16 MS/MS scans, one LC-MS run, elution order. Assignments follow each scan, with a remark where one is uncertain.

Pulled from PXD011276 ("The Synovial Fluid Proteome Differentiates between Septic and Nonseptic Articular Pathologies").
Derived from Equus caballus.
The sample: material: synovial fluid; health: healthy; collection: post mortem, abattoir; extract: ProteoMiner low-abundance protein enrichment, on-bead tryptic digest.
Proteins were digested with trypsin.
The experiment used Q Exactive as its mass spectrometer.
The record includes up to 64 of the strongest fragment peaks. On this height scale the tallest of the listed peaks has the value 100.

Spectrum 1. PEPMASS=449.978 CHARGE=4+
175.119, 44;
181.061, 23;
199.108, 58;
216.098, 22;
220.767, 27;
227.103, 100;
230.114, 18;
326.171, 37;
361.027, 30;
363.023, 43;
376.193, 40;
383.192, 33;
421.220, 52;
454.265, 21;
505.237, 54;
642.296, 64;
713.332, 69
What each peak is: 175.119 (y1), 376.193 (y3), 505.237 (y4), 642.296 (y5), 713.332 (y6), 454.265 (b4), 326.171 (int(PEV))
First choice: VKPEVSQSTQAHESNR 90%

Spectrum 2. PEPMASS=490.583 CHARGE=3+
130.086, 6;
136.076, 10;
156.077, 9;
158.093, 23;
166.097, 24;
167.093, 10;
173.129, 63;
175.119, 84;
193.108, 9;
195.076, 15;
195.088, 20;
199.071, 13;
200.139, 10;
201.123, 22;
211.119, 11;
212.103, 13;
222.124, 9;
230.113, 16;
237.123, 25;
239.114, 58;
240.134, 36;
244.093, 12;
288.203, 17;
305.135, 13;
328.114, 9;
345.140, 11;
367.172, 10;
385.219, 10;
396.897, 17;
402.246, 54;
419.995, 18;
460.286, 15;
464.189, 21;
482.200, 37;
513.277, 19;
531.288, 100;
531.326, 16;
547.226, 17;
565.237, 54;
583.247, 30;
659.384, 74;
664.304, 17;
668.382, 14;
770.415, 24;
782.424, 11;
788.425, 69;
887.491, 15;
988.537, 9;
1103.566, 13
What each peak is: 175.119 (y1), 288.203 (y2), 402.246 (y3), 531.288 (y4), 659.384 (y5), 788.425 (y6), 887.491 (y7), 988.537 (y8), 1103.566 (y9), 239.114 (b2), 367.172 (b3), 482.200 (b4), 583.247 (b5), 158.093 (y1-NH3), 385.219 (y3-NH3), 513.277 (y4-H2O), 770.415 (y6-H2O), 464.189 (b4-H2O), 565.237 (b5-H2O), 664.304 (b6-H2O), 211.119 (a2), 173.129 (int(TV-CO)), 201.123 (int(TV)), 212.103 (int(TQ-H2O)), 230.113 (int(TQ)), 244.093 (int(QD)), 345.140 (int(TQD))
First choice: HTQDTVEKENLR 99%

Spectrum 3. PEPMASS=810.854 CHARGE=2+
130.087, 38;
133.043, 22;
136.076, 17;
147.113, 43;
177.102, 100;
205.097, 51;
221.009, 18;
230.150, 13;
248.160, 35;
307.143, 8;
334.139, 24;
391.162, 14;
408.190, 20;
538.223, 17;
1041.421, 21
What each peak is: 147.113 (y1), 248.160 (y2), 408.190 (y3), 205.097 (b2), 334.139 (b3), 1041.421 (b9), 130.087 (y1-NH3), 230.150 (y2-H2O), 391.162 (y3-NH3), 177.102 (a2), 133.043 (imm C(cam)), 136.076 (imm Y)
First choice: GFEYSERGDATC[Carbamidomethyl]TK 90%

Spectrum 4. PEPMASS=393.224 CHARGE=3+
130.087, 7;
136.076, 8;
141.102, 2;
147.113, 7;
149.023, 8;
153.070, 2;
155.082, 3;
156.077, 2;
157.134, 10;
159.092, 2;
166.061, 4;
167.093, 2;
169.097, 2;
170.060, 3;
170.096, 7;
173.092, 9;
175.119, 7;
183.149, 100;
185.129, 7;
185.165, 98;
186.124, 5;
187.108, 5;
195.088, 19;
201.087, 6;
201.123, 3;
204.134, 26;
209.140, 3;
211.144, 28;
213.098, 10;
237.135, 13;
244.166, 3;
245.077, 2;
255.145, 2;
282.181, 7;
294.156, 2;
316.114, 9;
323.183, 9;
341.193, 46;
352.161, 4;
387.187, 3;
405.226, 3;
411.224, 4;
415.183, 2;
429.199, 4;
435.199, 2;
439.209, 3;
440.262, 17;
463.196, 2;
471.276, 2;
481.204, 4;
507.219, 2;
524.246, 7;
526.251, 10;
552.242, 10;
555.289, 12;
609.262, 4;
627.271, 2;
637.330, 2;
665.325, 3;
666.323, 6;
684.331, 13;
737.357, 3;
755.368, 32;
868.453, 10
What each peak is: 147.113 (y1), 204.134 (y2), 341.193 (y3), 440.262 (y4), 555.289 (y5), 684.331 (y6), 755.368 (y7), 868.453 (y8), 130.087 (y1-NH3), 186.124 (y2-H2O), 187.108 (y2-NH3), 323.183 (y3-H2O), 666.323 (y6-H2O), 737.357 (y7-H2O), 185.165 (a2), 157.134 (int(LA-CO)), 167.093 (int(HG-CO)), 173.092 (int(AE-CO)), 183.149 (int(PL-CO)), 185.129 (int(LA)), 195.088 (int(HG)), 201.087 (int(AE)), 209.140 (int(VH-CO)), 211.144 (int(PL)), 237.135 (int(VH)), 245.077 (int(ED)), 282.181 (int(PLA)), 294.156 (int(VHG)), 316.114 (int(AED)), 352.161 (int(DVH)), 411.224 (int(PLAE)), 415.183 (int(AEDV)), 429.199 (int(LAED)), 481.204 (int(EDVH)), 526.251 (int(PLAED))
First choice: LVPLAEDVHGK 98%

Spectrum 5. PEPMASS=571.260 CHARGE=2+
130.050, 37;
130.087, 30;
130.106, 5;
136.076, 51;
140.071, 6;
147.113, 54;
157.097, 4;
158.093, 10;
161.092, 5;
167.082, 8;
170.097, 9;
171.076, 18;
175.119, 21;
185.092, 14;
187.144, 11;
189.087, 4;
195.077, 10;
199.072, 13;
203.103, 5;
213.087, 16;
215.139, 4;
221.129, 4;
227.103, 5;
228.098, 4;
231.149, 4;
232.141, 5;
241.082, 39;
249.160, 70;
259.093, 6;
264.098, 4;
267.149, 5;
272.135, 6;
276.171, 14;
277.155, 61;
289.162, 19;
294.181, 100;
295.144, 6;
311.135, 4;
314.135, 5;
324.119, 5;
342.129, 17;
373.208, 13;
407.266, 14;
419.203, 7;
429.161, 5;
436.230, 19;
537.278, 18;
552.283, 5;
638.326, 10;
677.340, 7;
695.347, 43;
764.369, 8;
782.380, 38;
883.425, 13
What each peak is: 175.119 (y1), 232.141 (y2), 289.162 (y3), 436.230 (y4), 537.278 (y5), 638.326 (y6), 695.347 (y7), 782.380 (y8), 883.425 (y9), 130.050 (b1), 259.093 (b2), 158.093 (y1-NH3), 272.135 (y3-NH3), 419.203 (y4-NH3), 677.340 (y7-H2O), 764.369 (y8-H2O), 241.082 (b2-H2O), 342.129 (b3-H2O), 429.161 (b4-H2O)
First choice: [Acetyl]-SETSGTTFGGR 99%

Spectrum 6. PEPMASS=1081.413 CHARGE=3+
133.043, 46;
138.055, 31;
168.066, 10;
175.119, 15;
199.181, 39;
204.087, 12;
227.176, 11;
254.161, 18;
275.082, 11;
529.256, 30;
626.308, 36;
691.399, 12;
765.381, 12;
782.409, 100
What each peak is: 175.119 (y1), 529.256 (y4), 782.409 (y6), 227.176 (b2), 765.381 (y6-NH3), 199.181 (a2), 254.161 (int(PR)), 275.082 (int(C[Carbamidomethyl]N)), 133.043 (imm C(cam))
First choice: LLC[Carbamidomethyl]NGDNDC[Carbamidomethyl]GDFSDEDDC[Carbamidomethyl]ENDPRPPC[Carbamidomethyl]R 60%

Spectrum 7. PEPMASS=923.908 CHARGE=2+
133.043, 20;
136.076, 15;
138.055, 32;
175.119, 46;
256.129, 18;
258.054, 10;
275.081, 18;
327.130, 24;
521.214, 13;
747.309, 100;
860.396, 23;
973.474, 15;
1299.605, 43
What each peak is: 175.119 (y1), 521.214 (y4), 747.309 (y6), 860.396 (y7), 973.474 (y8), 1299.605 (y11), 256.129 (b3-H2O), 275.081 (int(C[Carbamidomethyl]N)), 327.130 (int(PND)), 133.043 (imm C(cam))
First choice: SSVC[Carbamidomethyl]NPNDIIPEC[Carbamidomethyl]ADR 90%

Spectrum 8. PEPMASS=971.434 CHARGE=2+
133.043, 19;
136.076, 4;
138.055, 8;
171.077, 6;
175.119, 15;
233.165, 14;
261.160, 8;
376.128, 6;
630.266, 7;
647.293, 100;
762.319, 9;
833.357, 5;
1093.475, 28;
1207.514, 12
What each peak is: 175.119 (y1), 647.293 (y5), 762.319 (y6), 833.357 (y7), 1093.475 (y9), 1207.514 (y10), 261.160 (b2), 630.266 (y5-NH3), 233.165 (a2), 376.128 (int(NTC[Carbamidomethyl])), 133.043 (imm C(cam)), 136.076 (imm Y)
First choice: FLC[Carbamidomethyl]TGGVNPYADPNTC[Carbamidomethyl]R 90%

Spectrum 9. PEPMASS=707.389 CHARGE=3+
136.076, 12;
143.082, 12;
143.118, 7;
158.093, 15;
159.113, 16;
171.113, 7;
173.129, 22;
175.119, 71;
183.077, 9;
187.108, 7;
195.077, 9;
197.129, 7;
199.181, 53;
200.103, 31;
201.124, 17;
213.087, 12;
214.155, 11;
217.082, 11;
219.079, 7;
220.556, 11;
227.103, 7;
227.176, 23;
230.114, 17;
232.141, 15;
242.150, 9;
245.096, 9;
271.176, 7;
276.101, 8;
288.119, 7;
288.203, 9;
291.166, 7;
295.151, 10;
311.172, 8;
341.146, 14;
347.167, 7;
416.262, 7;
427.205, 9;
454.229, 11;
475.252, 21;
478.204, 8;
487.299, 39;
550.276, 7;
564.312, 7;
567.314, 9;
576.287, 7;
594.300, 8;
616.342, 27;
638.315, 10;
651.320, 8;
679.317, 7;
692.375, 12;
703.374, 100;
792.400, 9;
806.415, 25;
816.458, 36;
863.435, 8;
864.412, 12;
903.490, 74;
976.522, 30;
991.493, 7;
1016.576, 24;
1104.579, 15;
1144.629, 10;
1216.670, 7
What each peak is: 175.119 (y1), 288.203 (y2), 416.262 (y3), 487.299 (y4), 616.342 (y5), 703.374 (y6), 816.458 (y7), 903.490 (y8), 1016.576 (y9), 1144.629 (y10), 227.176 (b2), 564.312 (b5), 692.375 (b6), 806.415 (b7), 976.522 (b9), 1104.579 (b10), 158.093 (y1-NH3), 271.176 (y2-NH3), 199.181 (a2), 143.118 (int(VA-CO)), 171.113 (int(VA)), 173.129 (int(LS-CO)), 200.103 (int(AQ)), 201.124 (int(LS)), 214.155 (int(QL-CO)), 217.082 (int(SE)), 242.150 (int(QL)), 288.119 (int(SEA))
First choice: ILEAHQNVAQLSLSEAQLR 99%
Likely co-fragmented peptide: TQSMGLGSDGFTDSHHFGVPEYPSSGK, 4+, precursor 707.07. Ions: 230.114 (b2), 291.166 (y3), 475.252 (y5), 638.315 (y6), 864.412 (y8)

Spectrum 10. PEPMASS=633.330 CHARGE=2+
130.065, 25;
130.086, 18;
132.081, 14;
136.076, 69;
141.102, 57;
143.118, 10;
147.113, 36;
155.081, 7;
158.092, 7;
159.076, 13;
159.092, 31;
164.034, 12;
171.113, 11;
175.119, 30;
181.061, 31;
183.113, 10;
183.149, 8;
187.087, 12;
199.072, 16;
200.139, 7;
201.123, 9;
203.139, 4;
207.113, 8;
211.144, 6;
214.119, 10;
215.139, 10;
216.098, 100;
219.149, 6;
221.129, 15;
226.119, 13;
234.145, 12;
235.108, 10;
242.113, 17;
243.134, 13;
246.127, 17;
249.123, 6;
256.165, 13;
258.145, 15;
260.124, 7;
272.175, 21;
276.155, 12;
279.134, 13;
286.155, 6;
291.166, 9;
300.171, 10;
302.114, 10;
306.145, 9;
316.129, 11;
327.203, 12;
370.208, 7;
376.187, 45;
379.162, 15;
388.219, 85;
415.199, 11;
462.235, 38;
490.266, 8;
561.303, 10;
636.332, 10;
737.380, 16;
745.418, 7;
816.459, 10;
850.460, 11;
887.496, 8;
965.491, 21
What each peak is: 147.113 (y1), 276.155 (y2), 462.235 (y3), 561.303 (y4), 745.418 (y6), 816.459 (y7), 887.496 (y8), 216.098 (b2), 379.162 (b3), 130.086 (y1-NH3), 258.145 (y2-H2O), 199.072 (b2-NH3), 214.119 (int(AAA)), 256.165 (int(AAL)), 306.145 (int(YAA)), 327.203 (int(AAAL)), 415.199 (int(VWE)), 136.076 (imm Y), 159.092 (imm W)
First choice: SQYAAALVWEK 99%

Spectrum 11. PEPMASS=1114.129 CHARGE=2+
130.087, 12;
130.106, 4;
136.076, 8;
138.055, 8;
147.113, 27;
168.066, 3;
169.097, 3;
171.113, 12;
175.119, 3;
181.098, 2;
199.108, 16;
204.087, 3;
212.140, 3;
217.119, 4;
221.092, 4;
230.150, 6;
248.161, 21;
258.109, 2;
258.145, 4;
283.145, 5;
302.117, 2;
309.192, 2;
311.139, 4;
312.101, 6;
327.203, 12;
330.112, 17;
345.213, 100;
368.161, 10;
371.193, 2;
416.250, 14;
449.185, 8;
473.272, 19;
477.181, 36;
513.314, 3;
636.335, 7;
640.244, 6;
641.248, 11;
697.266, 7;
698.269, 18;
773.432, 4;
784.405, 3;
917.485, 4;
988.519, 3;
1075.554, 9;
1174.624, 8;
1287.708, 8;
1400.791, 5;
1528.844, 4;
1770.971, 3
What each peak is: 175.119 (y1), 513.314 (y5), 773.432 (y7), 917.485 (y9), 988.519 (y10), 1075.554 (y11), 1174.624 (y12), 1287.708 (y13), 1400.791 (y14), 1528.844 (y15), 1770.971 (y17), 230.150 (b2), 212.140 (b2-H2O), 136.076 (imm Y)
First choice: KTVQELQLLVSAGSPYPAVAR 90%

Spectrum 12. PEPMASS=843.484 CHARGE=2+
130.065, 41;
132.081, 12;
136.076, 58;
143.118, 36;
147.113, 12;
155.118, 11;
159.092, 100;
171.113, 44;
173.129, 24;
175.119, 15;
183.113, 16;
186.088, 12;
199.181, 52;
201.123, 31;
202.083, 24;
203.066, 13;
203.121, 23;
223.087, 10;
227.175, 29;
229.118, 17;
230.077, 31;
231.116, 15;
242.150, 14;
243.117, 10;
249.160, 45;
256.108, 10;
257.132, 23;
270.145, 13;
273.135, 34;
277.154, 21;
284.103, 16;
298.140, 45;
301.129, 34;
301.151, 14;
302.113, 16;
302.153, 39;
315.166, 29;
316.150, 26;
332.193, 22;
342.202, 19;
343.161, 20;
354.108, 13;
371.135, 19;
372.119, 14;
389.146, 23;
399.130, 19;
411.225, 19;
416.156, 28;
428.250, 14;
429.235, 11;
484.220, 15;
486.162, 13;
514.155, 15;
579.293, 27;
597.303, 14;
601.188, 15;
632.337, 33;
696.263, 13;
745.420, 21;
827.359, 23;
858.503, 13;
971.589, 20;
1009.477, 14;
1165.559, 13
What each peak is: 147.113 (y1), 332.193 (y3), 632.337 (y6), 745.420 (y7), 858.503 (y8), 971.589 (y9), 171.113 (b2), 302.153 (b3), 201.123 (y2-NH3), 315.166 (y3-NH3), 143.118 (a2), 301.151 (int(VSN)), 428.250 (int(SNIL))
First choice: AVMVSNILLISNVNAK 99%

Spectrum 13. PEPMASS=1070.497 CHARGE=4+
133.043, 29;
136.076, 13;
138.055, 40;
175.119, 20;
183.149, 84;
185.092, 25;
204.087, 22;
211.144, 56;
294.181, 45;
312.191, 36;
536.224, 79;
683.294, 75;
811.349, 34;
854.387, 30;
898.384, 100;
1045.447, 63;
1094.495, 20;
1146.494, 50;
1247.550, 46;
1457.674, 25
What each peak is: 175.119 (y1), 536.224 (y5), 683.294 (y6), 811.349 (y7), 898.384 (y8), 1045.447 (y9), 1146.494 (y10), 1247.550 (y11), 1457.674 (y13), 1094.495 (b8), 211.144 (b2-NH3), 294.181 (int(PLT-H2O)), 312.191 (int(PLT)), 133.043 (imm C(cam)), 136.076 (imm Y)
First choice: VKWEYC[Carbamidomethyl]DISAC[Carbamidomethyl]SALDVAGPKEDPTEPLTTFSQFGSC[Carbamidomethyl]GR 90%

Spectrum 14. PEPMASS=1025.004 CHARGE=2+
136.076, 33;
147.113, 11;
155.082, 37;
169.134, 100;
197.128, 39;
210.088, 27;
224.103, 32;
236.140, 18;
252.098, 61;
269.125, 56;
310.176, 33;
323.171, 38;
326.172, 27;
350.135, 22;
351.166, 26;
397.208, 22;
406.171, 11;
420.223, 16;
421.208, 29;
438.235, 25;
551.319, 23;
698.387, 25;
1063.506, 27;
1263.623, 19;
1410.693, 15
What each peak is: 147.113 (y1), 310.176 (y2), 438.235 (y3), 551.319 (y4), 698.387 (y5), 1063.506 (y8), 1263.623 (y10), 1410.693 (y11), 269.125 (b3), 420.223 (y3-H2O), 421.208 (y3-NH3), 252.098 (b3-NH3), 351.166 (b4-NH3), 155.082 (int(GP)), 169.134 (int(PV-CO)), 197.128 (int(PV)), 326.172 (int(PVE)), 350.135 (int(SDF)), 397.208 (int(PVEA)), 136.076 (imm Y)
First choice: NGPVEAAFTVYSDFLQYK 99%

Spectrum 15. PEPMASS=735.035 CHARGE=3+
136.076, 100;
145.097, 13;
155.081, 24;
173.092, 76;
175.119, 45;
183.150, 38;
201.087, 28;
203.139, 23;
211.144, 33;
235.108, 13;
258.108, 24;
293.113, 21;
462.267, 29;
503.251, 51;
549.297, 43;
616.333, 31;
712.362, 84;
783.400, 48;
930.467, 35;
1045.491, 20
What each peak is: 175.119 (y1), 462.267 (y4), 549.297 (y5), 712.362 (y6), 783.400 (y7), 930.467 (y8), 1045.491 (y9), 201.087 (b2), 173.092 (a2), 183.150 (int(PL-CO)), 211.144 (int(PL)), 235.108 (int(AY)), 258.108 (int(AAD)), 293.113 (int(YE)), 503.251 (int(EPLY)), 616.333 (int(PLYEL)), 136.076 (imm Y)
First choice: AEPLYELVTAADFAYSSTVR 90%

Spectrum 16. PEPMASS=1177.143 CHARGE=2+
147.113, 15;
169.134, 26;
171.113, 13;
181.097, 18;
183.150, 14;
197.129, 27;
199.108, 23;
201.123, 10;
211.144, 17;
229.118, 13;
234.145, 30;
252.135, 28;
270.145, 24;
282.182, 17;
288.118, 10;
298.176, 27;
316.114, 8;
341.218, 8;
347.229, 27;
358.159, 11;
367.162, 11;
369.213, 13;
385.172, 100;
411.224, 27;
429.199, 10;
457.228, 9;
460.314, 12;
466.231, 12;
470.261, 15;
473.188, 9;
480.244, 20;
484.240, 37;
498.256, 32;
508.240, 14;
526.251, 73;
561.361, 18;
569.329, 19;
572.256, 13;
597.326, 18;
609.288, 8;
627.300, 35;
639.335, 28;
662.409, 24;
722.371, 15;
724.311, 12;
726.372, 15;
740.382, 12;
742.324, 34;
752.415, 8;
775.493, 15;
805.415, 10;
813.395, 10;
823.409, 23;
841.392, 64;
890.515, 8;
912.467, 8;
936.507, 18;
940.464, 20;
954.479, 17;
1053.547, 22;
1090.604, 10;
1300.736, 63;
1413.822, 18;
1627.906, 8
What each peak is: 147.113 (y1), 234.145 (y2), 347.229 (y3), 460.314 (y4), 561.361 (y5), 662.409 (y6), 775.493 (y7), 890.515 (y8), 1090.604 (y10), 1300.736 (y12), 1413.822 (y13), 1627.906 (y15), 197.129 (b2), 298.176 (b3), 369.213 (b4), 484.240 (b5), 597.326 (b6), 726.372 (b7), 841.392 (b8), 940.464 (b9), 1053.547 (b10), 466.231 (b5-H2O), 169.134 (a2), 341.218 (a4), 569.329 (a6), 813.395 (a8), 912.467 (a9), 252.135 (int(PTA-H2O)), 270.145 (int(PTA)), 282.182 (int(PLA)), 288.118 (int(TAD)), 316.114 (int(AED)), 358.159 (int(DLE)), 385.172 (int(PTAD)), 411.224 (int(PLAE)), 429.199 (int(ADLE)), 457.228 (int(LEDV)), 473.188 (int(DLED)), 498.256 (int(PTADL)), 526.251 (int(PLAED)), 627.300 (int(PTADLE)), 639.335 (int(PLAEDI))
First choice: VPTADLEDVLPLAEDITTILSK 99%